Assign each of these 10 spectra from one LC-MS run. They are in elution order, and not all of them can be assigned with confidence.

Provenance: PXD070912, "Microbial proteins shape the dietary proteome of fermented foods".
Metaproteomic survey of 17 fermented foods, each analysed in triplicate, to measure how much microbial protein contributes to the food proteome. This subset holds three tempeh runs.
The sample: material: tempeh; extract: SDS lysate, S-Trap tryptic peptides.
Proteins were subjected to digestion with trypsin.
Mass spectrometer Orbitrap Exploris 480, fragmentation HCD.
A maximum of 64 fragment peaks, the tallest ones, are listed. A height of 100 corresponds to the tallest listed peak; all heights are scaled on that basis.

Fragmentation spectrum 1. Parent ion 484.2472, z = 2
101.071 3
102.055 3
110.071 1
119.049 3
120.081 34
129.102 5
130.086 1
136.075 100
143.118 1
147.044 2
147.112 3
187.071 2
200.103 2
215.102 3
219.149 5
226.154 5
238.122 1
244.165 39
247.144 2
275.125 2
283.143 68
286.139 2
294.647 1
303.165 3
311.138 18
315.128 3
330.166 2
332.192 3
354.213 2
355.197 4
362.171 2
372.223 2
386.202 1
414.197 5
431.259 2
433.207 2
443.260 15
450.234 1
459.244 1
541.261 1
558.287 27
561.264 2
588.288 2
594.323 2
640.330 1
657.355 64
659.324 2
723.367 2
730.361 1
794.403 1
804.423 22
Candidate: YFVDAQPK
Reliability: 99%
Other candidates: none close
Formula: C46H66N10O13; Error: -1.3 ppm; Matched intensity: 91%; Measured neutral mass: 966.480 Da
Matched peaks:
101.071 3 Q immonium
102.055 3 ?
110.071 1 ?
119.049 3 ?
120.081 34 F immonium
129.102 5 y1-H2O
130.086 1 y1-NH3
136.075 100 Y immonium
143.118 1 ?
147.044 2 ?
147.112 3 y1
187.071 2 internal DA
200.103 2 internal AQ
215.102 3 internal VD
219.149 5 internal FV-CO
226.154 5 y2-H2O
238.122 1 ?
244.165 39 y2
247.144 2 internal FV
275.125 2 ?
283.143 68 a2
286.139 2 internal VDA
294.647 1 ?
303.165 3 ?
311.138 18 b2
315.128 3 internal DAQ
330.166 2 ?
332.192 3 ?
354.213 2 y3-H2O
355.197 4 y3-NH3
362.171 2 internal FVD
372.223 2 y3
386.202 1 ?
414.197 5 internal VDAQ
431.259 2 ?
433.207 2 internal FVDA
443.260 15 y4
450.234 1 ?
459.244 1 ?
541.261 1 y5-NH3
558.287 27 y5
561.264 2 ?
588.288 2 ?
594.323 2 ?
640.330 1 y6-NH3
657.355 64 y6
659.324 2 ?
723.367 2 ?
730.361 1 ?
794.403 1 ?
804.423 22 y7

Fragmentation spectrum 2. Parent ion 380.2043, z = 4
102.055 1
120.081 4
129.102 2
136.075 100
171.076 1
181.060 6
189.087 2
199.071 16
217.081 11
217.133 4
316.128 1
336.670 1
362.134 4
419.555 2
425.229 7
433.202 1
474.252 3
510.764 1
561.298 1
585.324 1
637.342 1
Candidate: PFPRPPHQKEER
Reliability: 90%
Other candidates: none close
Formula: C68H104N22O18; Error: -1.2 ppm; Matched intensity: 15%; Measured neutral mass: 1516.788 Da
Matched peaks:
102.055 1 E immonium
120.081 4 F immonium
129.102 2 ?
136.075 100 ?
171.076 1 ?
181.060 6 ?
189.087 2 ?
199.071 16 ?
217.081 11 ?
217.133 4 a2
316.128 1 ?
336.670 1 y5-NH3(2+)
362.134 4 ?
419.555 2 ?
425.229 7 y10(3+)
433.202 1 y3
474.252 3 y11(3+)
510.764 1 y8(2+)
561.298 1 y4
585.324 1 ?
637.342 1 y10(2+)

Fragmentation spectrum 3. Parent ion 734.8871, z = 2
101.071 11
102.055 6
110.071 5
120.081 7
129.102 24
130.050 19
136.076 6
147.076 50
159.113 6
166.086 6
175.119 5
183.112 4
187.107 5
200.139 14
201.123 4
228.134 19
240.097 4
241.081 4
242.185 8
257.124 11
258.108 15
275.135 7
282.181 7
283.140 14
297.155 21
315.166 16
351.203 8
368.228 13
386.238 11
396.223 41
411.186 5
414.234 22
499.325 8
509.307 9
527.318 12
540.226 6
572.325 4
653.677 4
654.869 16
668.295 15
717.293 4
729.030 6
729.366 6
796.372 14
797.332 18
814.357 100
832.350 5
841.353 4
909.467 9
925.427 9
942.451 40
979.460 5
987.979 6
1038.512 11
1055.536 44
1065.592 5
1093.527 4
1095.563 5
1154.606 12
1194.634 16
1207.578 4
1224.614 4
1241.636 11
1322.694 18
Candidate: GGLSVIKPPTDEQQ
Reliability: 99%
Other candidates: none close
Formula: C63H105N17O23; Error: +1.9 ppm; Matched intensity: 74%; Measured neutral mass: 1467.760 Da
Matched peaks:
101.071 11 Q immonium
102.055 6 E immonium
110.071 5 ?
120.081 7 ?
129.102 24 ?
130.050 19 y1-NH3
136.076 6 ?
147.076 50 y1
159.113 6 internal SV-CO
166.086 6 ?
175.119 5 ?
183.112 4 internal LS-H2O
187.107 5 internal SV
200.139 14 a3
201.123 4 internal LS
228.134 19 b3
240.097 4 ?
241.081 4 ?
242.185 8 internal IK
257.124 11 y2-H2O
258.108 15 y2-NH3
275.135 7 y2
282.181 7 ?
283.140 14 ?
297.155 21 b4-H2O
315.166 16 b4
351.203 8 ?
368.228 13 ?
386.238 11 a5
396.223 41 b5-H2O
411.186 5 internal PPTD
414.234 22 b5
499.325 8 a6
509.307 9 b6-H2O
527.318 12 b6
540.226 6 internal PPTDE
572.325 4 ?
653.677 4 ?
654.869 16 ?
668.295 15 ?
717.293 4 ?
729.030 6 ?
729.366 6 ?
796.372 14 ?
797.332 18 y7-NH3
814.357 100 y7
832.350 5 ?
841.353 4 ?
909.467 9 ?
925.427 9 y8-NH3
942.451 40 y8
979.460 5 ?
987.979 6 ?
1038.512 11 y9-NH3
1055.536 44 y9
1065.592 5 b11
1093.527 4 ?
1095.563 5 ?
1154.606 12 y10
1194.634 16 b12
1207.578 4 ?
1224.614 4 y11-NH3
1241.636 11 y11
1322.694 18 b13

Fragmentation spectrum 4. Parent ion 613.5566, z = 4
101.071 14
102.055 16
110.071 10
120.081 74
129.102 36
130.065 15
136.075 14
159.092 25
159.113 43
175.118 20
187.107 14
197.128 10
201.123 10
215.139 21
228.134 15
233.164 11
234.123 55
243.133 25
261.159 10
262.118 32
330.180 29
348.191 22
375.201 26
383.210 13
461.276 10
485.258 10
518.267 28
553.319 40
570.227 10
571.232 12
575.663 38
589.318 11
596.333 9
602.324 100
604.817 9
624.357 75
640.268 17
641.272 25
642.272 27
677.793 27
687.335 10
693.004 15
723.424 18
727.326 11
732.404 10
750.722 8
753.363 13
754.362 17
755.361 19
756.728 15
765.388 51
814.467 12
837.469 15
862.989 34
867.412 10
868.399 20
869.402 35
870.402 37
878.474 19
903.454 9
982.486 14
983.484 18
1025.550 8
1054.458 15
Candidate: NFLPGYHQAVN[Deamidated]GEWNVAGIAHR
Reliability: 40%
Other candidates: NFLPGYHQAVNGEWNVAGIAHR at M+1, probability 35%
Measured neutral mass: 2450.197 Da
Matched peaks (first sequence):
101.071 14 Q immonium
102.055 16 E immonium
110.071 10 H immonium
120.081 74 F immonium
129.102 36 ?
130.065 15 ?
136.075 14 Y immonium
159.092 25 W immonium
159.113 43 ?
175.118 20 y1
187.107 14 ?
197.128 10 ?
201.123 10 ?
215.139 21 ?
228.134 15 internal VAG
233.164 11 ?
234.123 55 a2
243.133 25 ?
261.159 10 ?
262.118 32 b2
330.180 29 ?
348.191 22 ?
375.201 26 b3
383.210 13 y3
461.276 10 ?
485.258 10 ?
518.267 28 ?
553.319 40 y5
570.227 10 ?
571.232 12 ?
575.663 38 ?
589.318 11 ?
596.333 9 ?
602.324 100 ?
604.817 9 ?
624.357 75 y6
640.268 17 ?
641.272 25 ?
642.272 27 ?
677.793 27 ?
687.335 10 ?
693.004 15 y19(3+)
723.424 18 y7
727.326 11 ?
732.404 10 ?
750.722 8 ?
753.363 13 ?
754.362 17 ?
755.361 19 ?
756.728 15 ?
765.388 51 ?
814.467 12 ?
837.469 15 y8
862.989 34 ?
867.412 10 ?
868.399 20 ?
869.402 35 ?
870.402 37 ?
878.474 19 ?
903.454 9 ?
982.486 14 ?
983.484 18 ?
1025.550 8 ?
1054.458 15 ?

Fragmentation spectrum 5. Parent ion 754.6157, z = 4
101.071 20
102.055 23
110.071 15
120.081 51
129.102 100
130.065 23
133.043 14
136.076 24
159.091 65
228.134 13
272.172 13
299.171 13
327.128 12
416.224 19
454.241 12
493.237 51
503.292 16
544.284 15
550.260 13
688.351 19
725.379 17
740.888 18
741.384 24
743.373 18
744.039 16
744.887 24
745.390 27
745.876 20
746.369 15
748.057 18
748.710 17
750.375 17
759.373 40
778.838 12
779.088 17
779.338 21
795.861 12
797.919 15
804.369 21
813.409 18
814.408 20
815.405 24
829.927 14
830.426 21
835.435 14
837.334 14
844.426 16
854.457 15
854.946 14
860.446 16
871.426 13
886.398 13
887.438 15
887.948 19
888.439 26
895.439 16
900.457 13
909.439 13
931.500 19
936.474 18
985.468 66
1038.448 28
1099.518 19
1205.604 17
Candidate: QSQVSELKYEGN[Deamidated]WGPLVNPESQQGSPR
Reliability: 35%
Other candidates: Q[Deamidated]SQVSELKYEGNWGPLVNPESQQGSPR, probability 35%; QSQ[Deamidated]VSELKYEGNWGPLVNPESQQGSPR, probability 15%
Measured neutral mass: 3014.434 Da
Matched peaks (first sequence):
101.071 20 a1
102.055 23 E immonium
110.071 15 ?
120.081 51 ?
129.102 100 ?
130.065 23 ?
133.043 14 ?
136.076 24 Y immonium
159.091 65 W immonium
228.134 13 ?
272.172 13 y2
299.171 13 ?
327.128 12 b3-NH3
416.224 19 y4
454.241 12 internal WGPL
493.237 51 y9(2+)
503.292 16 ?
544.284 15 y5
550.260 13 y10(2+)
688.351 19 ?
725.379 17 ?
740.888 18 ?
741.384 24 ?
743.373 18 ?
744.039 16 ?
744.887 24 ?
745.390 27 ?
745.876 20 ?
746.369 15 ?
748.057 18 ?
748.710 17 ?
750.375 17 ?
759.373 40 y7
778.838 12 ?
779.088 17 ?
779.338 21 ?
795.861 12 b14-NH3(2+)
797.919 15 ?
804.369 21 b14(2+)
813.409 18 ?
814.408 20 ?
815.405 24 ?
829.927 14 ?
830.426 21 ?
835.435 14 ?
837.334 14 ?
844.426 16 ?
854.457 15 ?
854.946 14 ?
860.446 16 ?
871.426 13 ?
886.398 13 ?
887.438 15 ?
887.948 19 ?
888.439 26 ?
895.439 16 ?
900.457 13 ?
909.439 13 b16(2+)
931.500 19 ?
936.474 18 ?
985.468 66 y9
1038.448 28 ?
1099.518 19 y10
1205.604 17 ?

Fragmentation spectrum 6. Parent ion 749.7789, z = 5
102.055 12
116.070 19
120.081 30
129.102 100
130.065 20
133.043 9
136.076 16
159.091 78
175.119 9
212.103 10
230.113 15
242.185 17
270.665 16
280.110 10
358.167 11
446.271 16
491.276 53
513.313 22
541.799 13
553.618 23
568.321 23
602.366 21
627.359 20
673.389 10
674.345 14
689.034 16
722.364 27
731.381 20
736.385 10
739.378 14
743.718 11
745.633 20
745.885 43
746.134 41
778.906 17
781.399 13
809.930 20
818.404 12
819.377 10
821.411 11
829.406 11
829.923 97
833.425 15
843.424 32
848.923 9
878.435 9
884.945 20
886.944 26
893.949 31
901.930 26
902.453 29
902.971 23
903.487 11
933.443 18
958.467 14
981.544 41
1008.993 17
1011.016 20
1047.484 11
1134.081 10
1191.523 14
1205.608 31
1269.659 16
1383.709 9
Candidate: LKPDNRIESEGGFIETWNPNNKPFQC[Carbamidomethyl]AGVALSR
Reliability: 90%
Other candidates: none close
Formula: C164H254N48O51S; Error: +2.7 ppm; Matched intensity: 39%; Measured neutral mass: 3743.858 Da
Matched peaks:
102.055 12 E immonium
116.070 19 ?
120.081 30 F immonium
129.102 100 ?
130.065 20 ?
133.043 9 C(cam) immonium
136.076 16 ?
159.091 78 W immonium
175.119 9 y1
212.103 10 ?
230.113 15 ?
242.185 17 b2
270.665 16 ?
280.110 10 ?
358.167 11 ?
446.271 16 y4
491.276 53 ?
513.313 22 ?
541.799 13 ?
553.618 23 y15(3+)
568.321 23 ?
602.366 21 y6
627.359 20 ?
673.389 10 y7
674.345 14 ?
689.034 16 ?
722.364 27 b13(2+)
731.381 20 ?
736.385 10 ?
739.378 14 ?
743.718 11 ?
745.633 20 ?
745.885 43 ?
746.134 41 ?
778.906 17 b14(2+)
781.399 13 y14(2+)
809.930 20 ?
818.404 12 ?
819.377 10 ?
821.411 11 y15-NH3(2+)
829.406 11 ?
829.923 97 y15(2+)
833.425 15 y8
843.424 32 b15(2+)
848.923 9 ?
878.435 9 y16-NH3(2+)
884.945 20 b16-H2O(2+)
886.944 26 y16(2+)
893.949 31 b16(2+)
901.930 26 ?
902.453 29 ?
902.971 23 ?
903.487 11 ?
933.443 18 ?
958.467 14 ?
981.544 41 ?
1008.993 17 ?
1011.016 20 ?
1047.484 11 ?
1134.081 10 ?
1191.523 14 ?
1205.608 31 y11
1269.659 16 ?
1383.709 9 ?

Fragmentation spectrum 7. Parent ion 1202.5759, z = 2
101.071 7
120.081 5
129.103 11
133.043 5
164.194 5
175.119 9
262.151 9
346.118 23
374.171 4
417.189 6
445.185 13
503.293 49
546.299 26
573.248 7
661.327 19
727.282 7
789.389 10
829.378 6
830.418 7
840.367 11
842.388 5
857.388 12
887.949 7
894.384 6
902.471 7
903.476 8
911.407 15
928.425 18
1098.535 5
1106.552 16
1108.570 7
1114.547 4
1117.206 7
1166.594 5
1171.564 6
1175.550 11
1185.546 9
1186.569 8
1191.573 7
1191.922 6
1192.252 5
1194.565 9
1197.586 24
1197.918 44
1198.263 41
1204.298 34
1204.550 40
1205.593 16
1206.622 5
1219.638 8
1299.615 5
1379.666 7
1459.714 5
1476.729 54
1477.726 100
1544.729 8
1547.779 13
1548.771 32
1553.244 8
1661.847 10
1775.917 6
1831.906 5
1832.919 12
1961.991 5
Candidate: C[Carbamidomethyl]GQVQGNLAPC[Carbamidomethyl]LGFLQN[Deamidated]GGAVSR
Reliability: 99%
Other candidates: none close
Formula: C100H162N32O33S2; Error: -2.1 ppm; Matched intensity: 38%; Measured neutral mass: 2403.137 Da
Matched peaks:
101.071 7 Q immonium
120.081 5 F immonium
129.103 11 ?
133.043 5 a1
164.194 5 ?
175.119 9 y1
262.151 9 y2
346.118 23 b3
374.171 4 ?
417.189 6 a4
445.185 13 b4
503.293 49 ?
546.299 26 y6
573.248 7 b5
661.327 19 y7
727.282 7 b7-NH3
789.389 10 y8
829.378 6 ?
830.418 7 ?
840.367 11 b8-NH3
842.388 5 ?
857.388 12 b8
887.949 7 y17(2+)
894.384 6 ?
902.471 7 y9
903.476 8 y9 iso1
911.407 15 b9-NH3
928.425 18 b9
1098.535 5 ?
1106.552 16 y11
1108.570 7 ?
1114.547 4 ?
1117.206 7 ?
1166.594 5 ?
1171.564 6 ?
1175.550 11 ?
1185.546 9 ?
1186.569 8 ?
1191.573 7 ?
1191.922 6 ?
1192.252 5 ?
1194.565 9 ?
1197.586 24 ?
1197.918 44 ?
1198.263 41 ?
1204.298 34 ?
1204.550 40 ?
1205.593 16 ?
1206.622 5 ?
1219.638 8 y12
1299.615 5 ?
1379.666 7 y13
1459.714 5 y14-NH3
1476.729 54 y14
1477.726 100 ?
1544.729 8 ?
1547.779 13 y15
1548.771 32 ?
1553.244 8 ?
1661.847 10 ?
1775.917 6 ?
1831.906 5 y18
1832.919 12 y18 iso1
1961.991 5 ?

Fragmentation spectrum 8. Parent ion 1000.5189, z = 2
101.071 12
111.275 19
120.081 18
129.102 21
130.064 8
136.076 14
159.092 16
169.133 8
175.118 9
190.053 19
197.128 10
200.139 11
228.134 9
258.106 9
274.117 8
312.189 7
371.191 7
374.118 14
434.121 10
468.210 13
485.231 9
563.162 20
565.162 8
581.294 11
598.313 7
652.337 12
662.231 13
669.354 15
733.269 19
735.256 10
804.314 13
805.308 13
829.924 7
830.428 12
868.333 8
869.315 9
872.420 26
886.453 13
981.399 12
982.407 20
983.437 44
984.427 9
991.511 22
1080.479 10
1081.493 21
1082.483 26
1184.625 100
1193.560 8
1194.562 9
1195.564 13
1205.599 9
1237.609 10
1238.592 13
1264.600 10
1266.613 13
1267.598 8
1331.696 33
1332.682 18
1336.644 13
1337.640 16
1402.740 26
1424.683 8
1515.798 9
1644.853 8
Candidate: QVQELAFPGSAQDVERLL
Reliability: 90%
Other candidates: none close
Formula: C88H142N24O29; Error: -7.1 ppm; Matched intensity: 35%; Measured neutral mass: 1999.023 Da
Matched peaks:
101.071 12 a1
111.275 19 ?
120.081 18 F immonium
129.102 21 ?
130.064 8 ?
136.076 14 ?
159.092 16 ?
169.133 8 ?
175.118 9 ?
190.053 19 ?
197.128 10 ?
200.139 11 a2
228.134 9 b2
258.106 9 ?
274.117 8 ?
312.189 7 ?
371.191 7 internal QEL
374.118 14 ?
434.121 10 ?
468.210 13 b4-NH3
485.231 9 b4
563.162 20 ?
565.162 8 ?
581.294 11 b5-NH3
598.313 7 b5
652.337 12 b6-NH3
662.231 13 ?
669.354 15 b6
733.269 19 ?
735.256 10 ?
804.314 13 ?
805.308 13 ?
829.924 7 ?
830.428 12 ?
868.333 8 ?
869.315 9 ?
872.420 26 ?
886.453 13 ?
981.399 12 ?
982.407 20 ?
983.437 44 ?
984.427 9 ?
991.511 22 p-H2O(2+)
1080.479 10 ?
1081.493 21 ?
1082.483 26 ?
1184.625 100 y11
1193.560 8 ?
1194.562 9 ?
1195.564 13 ?
1205.599 9 ?
1237.609 10 ?
1238.592 13 b12-H2O
1264.600 10 ?
1266.613 13 ?
1267.598 8 ?
1331.696 33 y12
1332.682 18 ?
1336.644 13 ?
1337.640 16 ?
1402.740 26 y13
1424.683 8 ?
1515.798 9 y14
1644.853 8 y15

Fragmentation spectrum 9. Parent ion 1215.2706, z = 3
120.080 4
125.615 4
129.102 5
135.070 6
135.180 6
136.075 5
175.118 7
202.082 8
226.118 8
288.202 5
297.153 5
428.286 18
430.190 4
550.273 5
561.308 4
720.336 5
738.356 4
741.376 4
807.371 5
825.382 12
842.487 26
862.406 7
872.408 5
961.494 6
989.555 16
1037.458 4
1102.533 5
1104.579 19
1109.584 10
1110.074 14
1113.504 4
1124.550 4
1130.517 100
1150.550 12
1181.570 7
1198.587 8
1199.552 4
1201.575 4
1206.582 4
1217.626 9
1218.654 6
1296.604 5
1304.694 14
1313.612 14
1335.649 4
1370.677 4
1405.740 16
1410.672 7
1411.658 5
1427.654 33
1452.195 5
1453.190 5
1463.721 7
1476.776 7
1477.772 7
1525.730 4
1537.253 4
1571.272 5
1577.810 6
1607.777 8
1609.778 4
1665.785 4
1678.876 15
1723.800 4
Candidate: SNLDPTIYGEQ[Deamidated]TSKITADALDLDGYTVDEALASR
Reliability: 80%
Other candidates: SNLDPTIYGEQTSKITADALDLDGYTVDEALASR at M+1, probability 10%
Measured neutral mass: 3642.790 Da
Matched peaks (first sequence):
120.080 4 ?
125.615 4 ?
129.102 5 ?
135.070 6 ?
135.180 6 ?
136.075 5 Y immonium
175.118 7 y1
202.082 8 b2
226.118 8 ?
288.202 5 ?
297.153 5 b3-H2O
428.286 18 ?
430.190 4 b4
550.273 5 ?
561.308 4 ?
720.336 5 ?
738.356 4 ?
741.376 4 b7
807.371 5 ?
825.382 12 ?
842.487 26 ?
862.406 7 ?
872.408 5 ?
961.494 6 y9
989.555 16 ?
1037.458 4 ?
1102.533 5 ?
1104.579 19 ?
1109.584 10 ?
1110.074 14 y21-H2O(2+)
1113.504 4 ?
1124.550 4 y10
1130.517 100 ?
1150.550 12 ?
1181.570 7 y11
1198.587 8 ?
1199.552 4 ?
1201.575 4 ?
1206.582 4 ?
1217.626 9 ?
1218.654 6 ?
1296.604 5 y12
1304.694 14 ?
1313.612 14 ?
1335.649 4 ?
1370.677 4 y26(2+)
1405.740 16 ?
1410.672 7 ?
1411.658 5 ?
1427.654 33 ?
1452.195 5 y27(2+)
1453.190 5 ?
1463.721 7 ?
1476.776 7 ?
1477.772 7 ?
1525.730 4 ?
1537.253 4 ?
1571.272 5 ?
1577.810 6 ?
1607.777 8 y30(2+)
1609.778 4 ?
1665.785 4 ?
1678.876 15 ?
1723.800 4 ?

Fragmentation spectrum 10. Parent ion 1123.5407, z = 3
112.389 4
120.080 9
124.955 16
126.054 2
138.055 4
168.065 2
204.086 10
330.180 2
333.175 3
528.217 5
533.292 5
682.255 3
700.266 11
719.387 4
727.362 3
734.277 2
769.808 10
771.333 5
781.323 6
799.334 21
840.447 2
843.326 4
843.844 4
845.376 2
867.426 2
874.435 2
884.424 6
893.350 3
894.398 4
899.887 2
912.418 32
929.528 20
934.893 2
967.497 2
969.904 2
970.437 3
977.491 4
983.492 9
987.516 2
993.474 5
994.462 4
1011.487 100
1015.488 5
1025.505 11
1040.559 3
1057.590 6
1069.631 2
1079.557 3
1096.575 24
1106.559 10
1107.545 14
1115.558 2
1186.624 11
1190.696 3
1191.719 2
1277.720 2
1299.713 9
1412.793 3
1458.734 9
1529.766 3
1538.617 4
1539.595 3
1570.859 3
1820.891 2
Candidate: IMSDESTESETEQAFLSAILEQPISVSIDAK
Reliability: 90%
Other candidates: none close
Formula: C144H234N34O56S; Error: -6.7 ppm; Matched intensity: 17%; Measured neutral mass: 3367.600 Da
Matched peaks:
112.389 4 ?
120.080 9 F immonium
124.955 16 ?
126.054 2 ?
138.055 4 ?
168.065 2 ?
204.086 10 ?
330.180 2 ?
333.175 3 y3
528.217 5 ?
533.292 5 y5
682.255 3 ?
700.266 11 ?
719.387 4 y7
727.362 3 ?
734.277 2 ?
769.808 10 ?
771.333 5 ?
781.323 6 ?
799.334 21 ?
840.447 2 ?
843.326 4 ?
843.844 4 ?
845.376 2 ?
867.426 2 ?
874.435 2 ?
884.424 6 ?
893.350 3 b8
894.398 4 ?
899.887 2 ?
912.418 32 ?
929.528 20 y9
934.893 2 ?
967.497 2 ?
969.904 2 ?
970.437 3 ?
977.491 4 ?
983.492 9 ?
987.516 2 ?
993.474 5 ?
994.462 4 ?
1011.487 100 ?
1015.488 5 ?
1025.505 11 ?
1040.559 3 y10-NH3
1057.590 6 y10
1069.631 2 ?
1079.557 3 ?
1096.575 24 ?
1106.559 10 ?
1107.545 14 ?
1115.558 2 ?
1186.624 11 y11
1190.696 3 ?
1191.719 2 ?
1277.720 2 ?
1299.713 9 y12
1412.793 3 y13
1458.734 9 ?
1529.766 3 ?
1538.617 4 b14
1539.595 3 ?
1570.859 3 y15
1820.891 2 ?